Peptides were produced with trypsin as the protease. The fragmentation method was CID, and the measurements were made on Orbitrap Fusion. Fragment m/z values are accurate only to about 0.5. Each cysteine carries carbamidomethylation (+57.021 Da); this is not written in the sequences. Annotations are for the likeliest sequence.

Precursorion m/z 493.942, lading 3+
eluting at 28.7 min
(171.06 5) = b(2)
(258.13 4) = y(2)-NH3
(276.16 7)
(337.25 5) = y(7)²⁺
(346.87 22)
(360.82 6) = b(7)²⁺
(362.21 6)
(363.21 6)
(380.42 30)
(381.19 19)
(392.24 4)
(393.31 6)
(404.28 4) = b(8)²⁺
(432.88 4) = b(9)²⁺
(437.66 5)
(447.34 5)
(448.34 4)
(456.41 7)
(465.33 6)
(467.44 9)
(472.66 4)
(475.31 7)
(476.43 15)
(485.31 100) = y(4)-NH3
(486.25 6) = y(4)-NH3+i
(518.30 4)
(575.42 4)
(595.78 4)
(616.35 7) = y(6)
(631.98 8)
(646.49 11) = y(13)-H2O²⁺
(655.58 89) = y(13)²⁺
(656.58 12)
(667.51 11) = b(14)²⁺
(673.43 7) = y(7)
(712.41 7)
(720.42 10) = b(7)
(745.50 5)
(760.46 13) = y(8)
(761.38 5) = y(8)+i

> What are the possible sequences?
{"AVLEHGISGGGQVQK": "98%"}

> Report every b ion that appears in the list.
b2, b7, b8, b9 and b14.